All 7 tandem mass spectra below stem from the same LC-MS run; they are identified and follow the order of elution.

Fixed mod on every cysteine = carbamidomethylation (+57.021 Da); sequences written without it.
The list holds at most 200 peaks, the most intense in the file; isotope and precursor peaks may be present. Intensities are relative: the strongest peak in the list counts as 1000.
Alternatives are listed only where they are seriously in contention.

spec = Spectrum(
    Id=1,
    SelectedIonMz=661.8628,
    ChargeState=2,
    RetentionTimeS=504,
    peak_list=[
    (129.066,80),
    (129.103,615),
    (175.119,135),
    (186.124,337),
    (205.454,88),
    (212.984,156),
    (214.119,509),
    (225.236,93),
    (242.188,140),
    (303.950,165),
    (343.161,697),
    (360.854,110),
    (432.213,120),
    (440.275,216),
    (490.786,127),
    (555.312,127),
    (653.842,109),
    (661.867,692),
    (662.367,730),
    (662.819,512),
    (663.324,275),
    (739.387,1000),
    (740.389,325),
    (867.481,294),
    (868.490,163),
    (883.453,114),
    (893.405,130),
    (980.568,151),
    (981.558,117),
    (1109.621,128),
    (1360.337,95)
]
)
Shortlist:
1. NVEIKPSDKHR	near certain
Modified residues: none | Intensity explained: 69% | Neutral mass: 1321.711 Da
Peak labels:
ion	m/z
y1	175.119
y3	440.275
y6	739.387
y7	867.481
y8	980.568
y8^2+	490.786
y9	1109.621
y9^2+	555.312
b2	214.119
b3	343.161
b8	883.453
a2	186.124
precursor^2+	661.867
int(IK)	242.188
precursor^2+ isotope	662.367
y6 isotope	740.389
y7 isotope	868.490

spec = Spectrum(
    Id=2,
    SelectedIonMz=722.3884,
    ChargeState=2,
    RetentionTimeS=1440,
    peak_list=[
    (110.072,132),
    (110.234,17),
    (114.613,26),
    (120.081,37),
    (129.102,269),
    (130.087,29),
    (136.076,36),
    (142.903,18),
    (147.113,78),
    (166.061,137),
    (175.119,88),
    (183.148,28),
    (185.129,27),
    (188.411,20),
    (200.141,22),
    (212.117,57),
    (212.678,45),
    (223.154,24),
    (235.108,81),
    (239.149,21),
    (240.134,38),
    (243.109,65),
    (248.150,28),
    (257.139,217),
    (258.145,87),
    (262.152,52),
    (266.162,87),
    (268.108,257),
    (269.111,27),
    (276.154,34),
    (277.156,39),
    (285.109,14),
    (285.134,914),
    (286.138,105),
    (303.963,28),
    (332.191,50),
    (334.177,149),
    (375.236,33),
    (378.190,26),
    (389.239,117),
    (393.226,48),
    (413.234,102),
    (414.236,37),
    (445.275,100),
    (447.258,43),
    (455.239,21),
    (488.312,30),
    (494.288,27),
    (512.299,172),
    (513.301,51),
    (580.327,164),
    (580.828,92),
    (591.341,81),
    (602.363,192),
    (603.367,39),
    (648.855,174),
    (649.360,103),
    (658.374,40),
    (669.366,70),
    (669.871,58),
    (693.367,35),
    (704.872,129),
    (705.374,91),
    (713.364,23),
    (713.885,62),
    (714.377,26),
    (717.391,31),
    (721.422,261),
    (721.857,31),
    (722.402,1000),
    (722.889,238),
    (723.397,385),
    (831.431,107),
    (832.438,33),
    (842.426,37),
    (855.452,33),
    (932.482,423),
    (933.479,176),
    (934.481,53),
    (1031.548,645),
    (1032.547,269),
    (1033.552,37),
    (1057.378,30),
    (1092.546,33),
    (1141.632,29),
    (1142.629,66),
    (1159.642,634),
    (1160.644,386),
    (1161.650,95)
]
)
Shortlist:
1. FHKVTNDNLLSR	near certain
Modified residues: none | Intensity explained: 56% | Neutral mass: 1442.762 Da
Peak labels:
ion	m/z
y1	175.119
y2	262.152
y3	375.236
y5	602.363
y6	717.391
y7	831.431
y8	932.482
y9	1031.548
y10	1159.642
y10^2+	580.327
y11^2+	648.855
b2	285.134
b3	413.234
b4	512.299
b7	842.426
y10-H2O	1141.632
y10-NH3	1142.629
b4-H2O	494.288
a2	257.139
precursor-NH3^2+	713.885
int(HK)	266.162
imm. H	110.072
imm. F	120.081
a2 isotope	258.145
b2 isotope	286.138
b3 isotope	414.236
b4 isotope	513.301
y10^2+ isotope	580.828
y5 isotope	603.367
y11^2+ isotope	649.360
y7 isotope	832.438
y8 isotope	933.479
y8 2nd isotope	934.481
y9 isotope	1032.547
y9 2nd isotope	1033.552
y10 isotope	1160.644
y10 2nd isotope	1161.650

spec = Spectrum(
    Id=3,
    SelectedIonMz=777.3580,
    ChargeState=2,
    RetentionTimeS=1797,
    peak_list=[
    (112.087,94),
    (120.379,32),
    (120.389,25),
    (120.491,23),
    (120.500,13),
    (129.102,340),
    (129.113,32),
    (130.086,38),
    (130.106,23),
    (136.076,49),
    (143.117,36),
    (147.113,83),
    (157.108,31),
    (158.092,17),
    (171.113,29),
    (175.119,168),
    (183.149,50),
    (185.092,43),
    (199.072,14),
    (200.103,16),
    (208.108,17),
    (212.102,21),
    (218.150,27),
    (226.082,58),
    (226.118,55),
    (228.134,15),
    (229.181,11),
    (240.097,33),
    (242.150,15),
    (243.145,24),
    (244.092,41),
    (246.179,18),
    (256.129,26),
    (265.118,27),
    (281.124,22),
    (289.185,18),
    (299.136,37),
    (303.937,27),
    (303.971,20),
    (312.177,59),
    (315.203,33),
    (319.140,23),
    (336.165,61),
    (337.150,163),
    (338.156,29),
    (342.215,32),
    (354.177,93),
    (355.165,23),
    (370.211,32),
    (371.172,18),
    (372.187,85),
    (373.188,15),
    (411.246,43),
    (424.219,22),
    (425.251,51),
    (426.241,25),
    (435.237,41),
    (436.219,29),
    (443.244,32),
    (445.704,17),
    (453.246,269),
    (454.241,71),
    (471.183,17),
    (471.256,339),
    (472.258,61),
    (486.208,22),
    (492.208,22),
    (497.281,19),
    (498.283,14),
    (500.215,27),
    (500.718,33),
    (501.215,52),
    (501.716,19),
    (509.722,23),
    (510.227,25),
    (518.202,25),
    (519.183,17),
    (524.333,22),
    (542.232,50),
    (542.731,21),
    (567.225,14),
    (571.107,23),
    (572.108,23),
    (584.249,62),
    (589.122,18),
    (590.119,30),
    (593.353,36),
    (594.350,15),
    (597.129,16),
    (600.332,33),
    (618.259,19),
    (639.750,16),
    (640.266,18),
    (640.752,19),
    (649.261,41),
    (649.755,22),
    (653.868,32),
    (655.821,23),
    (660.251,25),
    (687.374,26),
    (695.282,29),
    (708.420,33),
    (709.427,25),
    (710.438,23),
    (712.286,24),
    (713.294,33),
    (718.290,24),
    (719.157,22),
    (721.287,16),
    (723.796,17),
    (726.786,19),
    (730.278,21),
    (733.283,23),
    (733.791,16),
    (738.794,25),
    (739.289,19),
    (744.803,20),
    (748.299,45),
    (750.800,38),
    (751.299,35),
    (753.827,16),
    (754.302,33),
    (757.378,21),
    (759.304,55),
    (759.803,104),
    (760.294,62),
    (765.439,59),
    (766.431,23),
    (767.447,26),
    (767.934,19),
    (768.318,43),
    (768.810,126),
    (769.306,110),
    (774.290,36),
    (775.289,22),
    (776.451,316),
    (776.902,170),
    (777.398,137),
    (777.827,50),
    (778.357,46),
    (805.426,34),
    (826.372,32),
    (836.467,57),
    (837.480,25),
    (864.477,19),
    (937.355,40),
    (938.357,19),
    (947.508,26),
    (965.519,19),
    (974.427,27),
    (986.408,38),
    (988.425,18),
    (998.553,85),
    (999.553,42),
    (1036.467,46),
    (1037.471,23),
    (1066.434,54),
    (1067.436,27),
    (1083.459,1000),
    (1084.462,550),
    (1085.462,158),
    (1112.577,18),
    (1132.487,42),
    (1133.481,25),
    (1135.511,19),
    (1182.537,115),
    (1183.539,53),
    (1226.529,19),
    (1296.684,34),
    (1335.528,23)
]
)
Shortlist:
1. ENKVPCLECNYK	near certain
Modified residues: only the fixed ones | Intensity explained: 45% | Neutral mass: 1552.701 Da
Peak labels:
ion	m/z
y1	147.113
y3	424.219
y4	584.249
y5	713.294
y6	826.372
y7	986.408
y8	1083.459
y8^2+	542.232
y9	1182.537
y10^2+	655.821
b2	244.092
b3	372.187
b4	471.256
y1-H2O	129.102
y1-NH3	130.086
y4-NH3	567.225
y5-H2O	695.282
y8-NH3	1066.434
b2-H2O	226.082
b3-H2O	354.177
b3-NH3	355.165
b4-H2O	453.246
b10-H2O	1226.529
int(NK)	243.145
int(NKV)	342.215
int(PCL)	371.172
int(PCLE)	500.215
int(PCLEC)	660.251
int(PCLECN)	774.290
imm. Y	136.076
y1-H2O isotope	130.106
b3 isotope	373.188
b4 isotope	472.258
y8^2+ isotope	542.731
int(PCLECN) isotope	775.289
y8-NH3 isotope	1067.436
y8 isotope	1084.462
y8 2nd isotope	1085.462
y9 isotope	1183.539

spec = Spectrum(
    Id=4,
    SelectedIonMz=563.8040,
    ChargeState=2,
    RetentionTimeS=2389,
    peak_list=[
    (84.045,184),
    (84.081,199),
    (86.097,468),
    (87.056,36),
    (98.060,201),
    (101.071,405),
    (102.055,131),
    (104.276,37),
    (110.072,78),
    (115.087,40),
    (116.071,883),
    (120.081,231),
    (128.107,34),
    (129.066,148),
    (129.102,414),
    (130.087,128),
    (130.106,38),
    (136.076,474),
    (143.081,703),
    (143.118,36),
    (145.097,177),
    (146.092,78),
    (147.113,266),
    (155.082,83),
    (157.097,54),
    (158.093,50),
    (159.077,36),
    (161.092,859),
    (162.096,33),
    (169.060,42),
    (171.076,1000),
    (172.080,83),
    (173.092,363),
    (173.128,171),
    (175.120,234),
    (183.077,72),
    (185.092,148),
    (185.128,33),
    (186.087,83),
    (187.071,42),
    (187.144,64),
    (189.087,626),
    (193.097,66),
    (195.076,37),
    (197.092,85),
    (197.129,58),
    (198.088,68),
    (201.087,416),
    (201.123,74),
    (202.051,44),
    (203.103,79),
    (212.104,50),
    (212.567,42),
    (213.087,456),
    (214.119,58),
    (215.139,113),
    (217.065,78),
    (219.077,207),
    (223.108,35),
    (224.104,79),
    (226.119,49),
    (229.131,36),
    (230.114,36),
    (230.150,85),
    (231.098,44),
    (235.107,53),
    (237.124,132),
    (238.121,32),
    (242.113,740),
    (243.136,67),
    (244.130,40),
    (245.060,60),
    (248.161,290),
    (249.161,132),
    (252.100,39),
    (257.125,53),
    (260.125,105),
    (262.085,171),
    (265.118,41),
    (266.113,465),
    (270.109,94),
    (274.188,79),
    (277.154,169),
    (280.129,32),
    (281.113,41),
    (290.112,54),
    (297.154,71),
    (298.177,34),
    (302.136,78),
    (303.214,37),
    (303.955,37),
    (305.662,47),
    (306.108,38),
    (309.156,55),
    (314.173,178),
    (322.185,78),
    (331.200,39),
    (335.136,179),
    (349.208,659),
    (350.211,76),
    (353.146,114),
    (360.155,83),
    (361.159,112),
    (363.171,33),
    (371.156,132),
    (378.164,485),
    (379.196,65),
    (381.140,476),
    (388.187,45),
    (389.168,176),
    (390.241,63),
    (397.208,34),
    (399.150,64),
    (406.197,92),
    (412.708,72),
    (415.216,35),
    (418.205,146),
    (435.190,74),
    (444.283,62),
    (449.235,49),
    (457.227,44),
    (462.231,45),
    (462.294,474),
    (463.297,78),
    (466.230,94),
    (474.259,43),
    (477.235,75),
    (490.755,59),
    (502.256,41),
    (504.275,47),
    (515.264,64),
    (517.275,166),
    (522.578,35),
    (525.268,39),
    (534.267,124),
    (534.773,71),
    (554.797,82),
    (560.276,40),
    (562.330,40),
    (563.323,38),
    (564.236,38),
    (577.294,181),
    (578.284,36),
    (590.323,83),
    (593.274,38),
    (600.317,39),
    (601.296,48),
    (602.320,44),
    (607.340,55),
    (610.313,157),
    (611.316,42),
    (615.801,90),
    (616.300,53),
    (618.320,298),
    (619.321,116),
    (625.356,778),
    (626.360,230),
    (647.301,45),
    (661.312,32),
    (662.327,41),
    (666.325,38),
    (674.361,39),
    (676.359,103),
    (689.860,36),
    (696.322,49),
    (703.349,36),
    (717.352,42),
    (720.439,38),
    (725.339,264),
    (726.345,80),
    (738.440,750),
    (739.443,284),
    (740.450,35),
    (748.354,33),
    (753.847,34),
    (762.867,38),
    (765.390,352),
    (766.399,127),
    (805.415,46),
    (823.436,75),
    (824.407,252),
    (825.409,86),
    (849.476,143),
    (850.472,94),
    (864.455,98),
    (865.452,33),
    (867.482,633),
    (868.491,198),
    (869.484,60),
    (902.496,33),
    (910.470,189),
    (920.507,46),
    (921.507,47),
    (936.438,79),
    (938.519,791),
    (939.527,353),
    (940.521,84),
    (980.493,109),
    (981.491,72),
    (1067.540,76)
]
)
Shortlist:
1. STAELYLTTK	near certain
Modified residues: none | Intensity explained: 53% | Neutral mass: 1125.593 Da
Peak labels:
ion	m/z
y1	147.113
y2	248.161
y3	349.208
y4	462.294
y5	625.356
y6	738.440
y7	867.482
y8	938.519
b2	189.087
b3	260.125
b4	389.168
b5	502.256
b9	980.493
y1-H2O	129.102
y1-NH3	130.087
y2-H2O	230.150
y3-H2O	331.200
y4-H2O	444.283
y5-H2O	607.340
y7-H2O	849.476
y8-H2O	920.507
b2-H2O	171.076
b3-H2O	242.113
b4-H2O	371.156
b6-H2O	647.301
a2	161.092
a5	474.259
precursor-H2O^2+	554.797
int(TA-CO)	145.097
int(TA-H2O)	155.082
int(TA)	173.092
int(AE-H2O)	183.077
int(TT-H2O)	185.092
int(LT-CO)	187.144
int(LT-H2O)	197.129
int(AE)	201.087
int(TT)	203.103
int(LT)	215.139
int(EL)	243.136
int(LY-CO)	249.161
int(LY)	277.154
int(TAE)	302.136
int(AEL)	314.173
int(ELY-H2O)	388.187
int(LYL)	390.241
int(ELY)	406.197
int(TAEL)	415.216
int(AELY)	477.235
imm. E-H2O	84.045
imm. K-NH3	84.081
imm. L/I	86.097
imm. E	102.055
imm. Y	136.076
y1-H2O isotope	130.106
a2 isotope	162.096
b2-H2O isotope	172.080
y3 isotope	350.211
y4 isotope	463.297
y5 isotope	626.360
y6 isotope	739.443
y6 2nd isotope	740.450
y7-H2O isotope	850.472
y7 isotope	868.491
y8-H2O isotope	921.507
y8 isotope	939.527
b9 isotope	981.491

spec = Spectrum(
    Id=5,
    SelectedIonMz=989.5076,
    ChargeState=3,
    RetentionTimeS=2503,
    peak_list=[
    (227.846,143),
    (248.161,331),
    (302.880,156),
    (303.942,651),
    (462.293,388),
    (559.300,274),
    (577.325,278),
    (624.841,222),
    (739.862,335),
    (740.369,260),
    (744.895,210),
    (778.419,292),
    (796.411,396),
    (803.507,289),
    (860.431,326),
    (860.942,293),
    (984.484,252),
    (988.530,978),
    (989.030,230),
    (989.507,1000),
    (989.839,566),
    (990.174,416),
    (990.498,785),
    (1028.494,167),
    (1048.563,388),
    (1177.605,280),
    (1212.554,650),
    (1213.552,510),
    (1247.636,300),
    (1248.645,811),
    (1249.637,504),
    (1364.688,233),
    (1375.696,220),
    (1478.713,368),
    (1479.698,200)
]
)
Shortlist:
1. KALQEAHQQTLDDLQAEEDKVNTLTK	very likely
Modified residues: none | Intensity explained: 51% | Neutral mass: 2965.501 Da
Peak labels:
ion	m/z
y2	248.161
y4	462.293
y7	803.507
y11	1247.636
y12	1375.696
y13^2+	744.895
b7	778.419
b11	1248.645
b11^2+	624.841
b13	1478.713
b13^2+	739.862
b14^2+	796.411
b15^2+	860.431
y5-NH3	559.300
precursor^3+	989.507
b13^2+ isotope	740.369
precursor^3+ isotope	989.839
precursor^3+ 2nd isotope	990.174

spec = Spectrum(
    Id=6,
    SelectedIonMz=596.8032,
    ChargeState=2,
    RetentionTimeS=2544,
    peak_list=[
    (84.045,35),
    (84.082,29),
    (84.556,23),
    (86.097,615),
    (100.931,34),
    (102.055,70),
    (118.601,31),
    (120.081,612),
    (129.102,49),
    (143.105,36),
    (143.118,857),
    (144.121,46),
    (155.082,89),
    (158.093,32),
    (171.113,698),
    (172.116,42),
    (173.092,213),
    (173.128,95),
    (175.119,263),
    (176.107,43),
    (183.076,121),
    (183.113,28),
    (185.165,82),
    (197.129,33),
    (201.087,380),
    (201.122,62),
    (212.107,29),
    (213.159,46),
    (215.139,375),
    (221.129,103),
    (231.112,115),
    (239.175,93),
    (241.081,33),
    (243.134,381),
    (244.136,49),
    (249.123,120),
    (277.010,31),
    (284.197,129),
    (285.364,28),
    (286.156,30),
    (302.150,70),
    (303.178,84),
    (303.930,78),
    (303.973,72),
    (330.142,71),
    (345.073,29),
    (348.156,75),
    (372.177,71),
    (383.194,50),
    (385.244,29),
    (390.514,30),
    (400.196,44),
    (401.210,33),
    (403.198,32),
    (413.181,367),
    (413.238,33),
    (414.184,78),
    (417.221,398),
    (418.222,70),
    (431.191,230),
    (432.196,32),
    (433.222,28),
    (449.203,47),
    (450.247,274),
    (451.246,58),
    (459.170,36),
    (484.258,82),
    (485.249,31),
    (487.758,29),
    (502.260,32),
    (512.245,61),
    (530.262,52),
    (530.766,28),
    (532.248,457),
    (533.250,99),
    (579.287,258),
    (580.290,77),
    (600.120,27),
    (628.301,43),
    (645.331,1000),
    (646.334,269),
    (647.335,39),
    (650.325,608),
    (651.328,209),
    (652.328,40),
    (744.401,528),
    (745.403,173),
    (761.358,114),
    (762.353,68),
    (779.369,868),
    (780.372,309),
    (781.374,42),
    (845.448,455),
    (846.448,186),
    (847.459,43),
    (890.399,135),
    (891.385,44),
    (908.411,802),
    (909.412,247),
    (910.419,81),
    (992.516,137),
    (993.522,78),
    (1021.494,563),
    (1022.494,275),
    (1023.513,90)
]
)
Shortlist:
1. EAFTVIDQNR	near certain
Modified residues: none | Intensity explained: 43% | Neutral mass: 1191.592 Da
Peak labels:
ion	m/z
y1	175.119
y3	417.221
y4	532.248
y5	645.331
y6	744.401
y7	845.448
y8	992.516
b2	201.087
b3	348.156
b4	449.203
y1-NH3	158.093
y3-NH3	400.196
y5-NH3	628.301
y8-H2O^2+	487.758
b2-H2O	183.076
b3-H2O	330.142
b4-H2O	431.191
b5-H2O	530.262
a1	102.055
a2	173.092
int(TV-CO)	173.128
int(TV-H2O)	183.113
int(VI-CO)	185.165
int(TV)	201.122
int(VI)	213.159
int(FT-CO)	221.129
int(FT-H2O)	231.112
int(FT)	249.123
imm. E-H2O	84.045
imm. L/I	86.097
imm. F	120.081
y3 isotope	418.222
b4-H2O isotope	432.196
y4 isotope	533.250
y5 isotope	646.334
y5 2nd isotope	647.335
y6 isotope	745.403
y7 isotope	846.448
y8 isotope	993.522
Likely interfering peptide: AVLEEAEFQR, 2+, precursor 596.30. Ions: b2 171.113, b3 284.197, y2 303.178, b4 413.238, y3 450.247, y4 579.287, y5 650.325, y6 779.369, y7 908.411, y8 1021.494

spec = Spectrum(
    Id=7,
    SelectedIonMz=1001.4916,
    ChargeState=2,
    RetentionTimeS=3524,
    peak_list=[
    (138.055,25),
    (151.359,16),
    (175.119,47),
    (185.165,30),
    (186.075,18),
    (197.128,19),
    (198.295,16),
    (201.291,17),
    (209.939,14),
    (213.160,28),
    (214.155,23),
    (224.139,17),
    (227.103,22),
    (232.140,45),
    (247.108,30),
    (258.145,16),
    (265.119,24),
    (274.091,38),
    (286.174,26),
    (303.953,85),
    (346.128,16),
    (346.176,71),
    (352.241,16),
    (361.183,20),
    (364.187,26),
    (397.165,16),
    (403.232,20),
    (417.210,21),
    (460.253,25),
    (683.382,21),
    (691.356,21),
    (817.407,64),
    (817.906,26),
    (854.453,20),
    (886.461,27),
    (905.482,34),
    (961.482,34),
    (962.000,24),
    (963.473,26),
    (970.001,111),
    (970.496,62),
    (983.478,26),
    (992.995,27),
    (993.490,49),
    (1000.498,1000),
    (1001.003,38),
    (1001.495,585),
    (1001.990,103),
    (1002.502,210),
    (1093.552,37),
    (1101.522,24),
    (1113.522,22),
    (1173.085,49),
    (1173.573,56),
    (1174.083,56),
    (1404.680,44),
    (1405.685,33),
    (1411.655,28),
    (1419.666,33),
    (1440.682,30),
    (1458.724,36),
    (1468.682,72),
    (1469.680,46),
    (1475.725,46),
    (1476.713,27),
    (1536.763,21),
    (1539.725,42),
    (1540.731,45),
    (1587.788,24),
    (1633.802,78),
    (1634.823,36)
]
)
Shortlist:
1. YTVVAGGNM[Oxidation]STANLFVEGR	near certain
Modified residues: oxidation on M9 | Intensity explained: 19% | Neutral mass: 2000.969 Da
Peak labels:
ion	m/z
y1	175.119
y2	232.140
y3	361.183
y4	460.253
y8	905.482
y10	1093.552
y13	1411.655
y14	1468.682
y15	1539.725
b2	265.119
b3	364.187
y7-NH3	817.407
y14-CH4SO	1404.680
y15-CH4SO	1475.725
b2-H2O	247.108
b3-H2O	346.176
y14-CH4SO isotope	1405.685
y14 isotope	1469.680
y15 isotope	1540.731

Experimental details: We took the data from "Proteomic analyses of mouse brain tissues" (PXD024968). Species: Mus musculus. The study examines brain proteome changes in a creatine transporter (Slc6a8) knockout mouse model of creatine transporter deficiency and the effect of intranasal dodecyl creatine ester treatment. Label-free proteomics was done on cortex, hippocampus, cerebellum, brain stem and muscle from wild-type, vehicle-treated knockout and treated knockout mice (8 per group). This run set holds vehicle-treated knockout and wild-type mice. Digestion of the proteins employed trypsin. The measurements used Q Exactive HF as the mass spectrometer and HCD for fragmentation.